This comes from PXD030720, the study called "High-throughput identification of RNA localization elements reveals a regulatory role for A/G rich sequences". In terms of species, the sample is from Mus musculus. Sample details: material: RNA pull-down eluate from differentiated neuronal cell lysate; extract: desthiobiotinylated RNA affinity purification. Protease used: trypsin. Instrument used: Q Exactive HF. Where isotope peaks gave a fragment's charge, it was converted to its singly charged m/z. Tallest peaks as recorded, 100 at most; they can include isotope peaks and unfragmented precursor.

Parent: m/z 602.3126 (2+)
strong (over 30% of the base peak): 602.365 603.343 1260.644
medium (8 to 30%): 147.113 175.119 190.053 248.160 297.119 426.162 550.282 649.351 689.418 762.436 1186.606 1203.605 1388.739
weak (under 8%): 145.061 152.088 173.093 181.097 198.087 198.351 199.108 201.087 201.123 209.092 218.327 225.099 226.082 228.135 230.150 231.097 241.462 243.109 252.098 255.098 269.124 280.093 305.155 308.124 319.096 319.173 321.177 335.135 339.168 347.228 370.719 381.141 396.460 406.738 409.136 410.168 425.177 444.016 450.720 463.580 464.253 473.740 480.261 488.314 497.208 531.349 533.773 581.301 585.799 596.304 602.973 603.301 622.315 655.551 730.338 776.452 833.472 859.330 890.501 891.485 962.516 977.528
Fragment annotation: 147.11 -> y1+, 248.16 -> y2+, 347.23 -> y3+, 531.35 -> y5+, 689.42 -> y7+, 776.45 -> y8+, 833.47 -> y9+, 890.50 -> y10+, 977.53 -> y11+, 230.15 -> y2-H2O+, 480.26 -> y11-H2O++, 209.09 -> b2-H2O+, 410.17 -> b5-H2O+, 199.11 -> a2+
Hits:
1. EPSGGSGTALVTK (very strong)
Modifications: none; Formula: C50H86N14O20; Error: -3.0 ppm; Source protein: mRNA decay activator protein ZFP36L2 (Zfp36l2, P23949); Location: 105-117; Species: Mus musculus; Observed mass: 1202.611 Da; Residues whose order the peaks leave open: E1-P2, G7-T8, A9-L10